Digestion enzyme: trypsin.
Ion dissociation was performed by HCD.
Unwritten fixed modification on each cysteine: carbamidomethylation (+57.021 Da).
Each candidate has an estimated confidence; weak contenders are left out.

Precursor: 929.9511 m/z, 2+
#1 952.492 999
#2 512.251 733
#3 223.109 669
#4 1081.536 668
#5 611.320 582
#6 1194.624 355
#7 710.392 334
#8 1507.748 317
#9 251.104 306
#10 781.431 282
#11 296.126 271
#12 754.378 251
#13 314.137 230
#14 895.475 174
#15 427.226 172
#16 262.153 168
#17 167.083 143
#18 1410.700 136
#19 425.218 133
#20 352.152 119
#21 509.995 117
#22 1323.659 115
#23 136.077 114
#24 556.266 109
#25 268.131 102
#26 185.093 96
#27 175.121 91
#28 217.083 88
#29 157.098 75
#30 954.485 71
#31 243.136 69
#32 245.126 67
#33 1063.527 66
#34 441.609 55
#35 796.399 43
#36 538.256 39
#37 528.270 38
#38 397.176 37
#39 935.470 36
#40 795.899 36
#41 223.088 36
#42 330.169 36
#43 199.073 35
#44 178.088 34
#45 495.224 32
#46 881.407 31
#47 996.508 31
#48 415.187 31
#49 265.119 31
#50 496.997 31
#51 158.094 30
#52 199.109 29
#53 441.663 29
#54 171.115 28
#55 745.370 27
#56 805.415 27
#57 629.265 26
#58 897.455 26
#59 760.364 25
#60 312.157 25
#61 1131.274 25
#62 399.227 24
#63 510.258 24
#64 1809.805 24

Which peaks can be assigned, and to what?
imm(Y) 136.077 | PS-CO internal 157.098 | y1-NH3 158.094 | PS-H2O internal 167.083 | AV internal 171.115 | y1 175.121 | PS internal 185.093 | SE-H2O internal 199.073 | TP internal 199.109 | SE internal 217.083 | a2 223.109 | EL internal 243.136 | y2-NH3 245.126 | b2 251.104 | y2 262.153 | YT internal 265.119 | PSE-H2O internal 296.126 | SEL-H2O internal 312.157 | PSE internal 314.137 | SEL internal 330.169 | b3 352.152 | TPSE internal 415.187 | y3 425.218 | PSEL internal 427.226 | y4-NH3 495.224 | y4 512.251 | PSELE internal 556.266 | y5 611.320 | y6 710.392 | y14-H2O++ 745.370 | y14++ 754.378 | b7-H2O 760.364 | y7 781.431 | y15-H2O++ 795.899 | y15-NH3++ 796.399 | y8 895.475 | y9-NH3 935.470 | y9 952.492 | y10-H2O 1063.527 | y10 1081.536 | y11 1194.624 | y12 1323.659 | y13 1410.700 | y14 1507.748

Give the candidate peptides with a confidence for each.
SYTPSELEGNAVVSYSR [secure]

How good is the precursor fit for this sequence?
Theoretical m/z = 929.9445, thus error = +7.1 ppm.

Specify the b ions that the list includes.
b2 and b3.

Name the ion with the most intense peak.
m/z 952.492 is y9: the last 9 residues (GNAVVSYSR), charge 1+.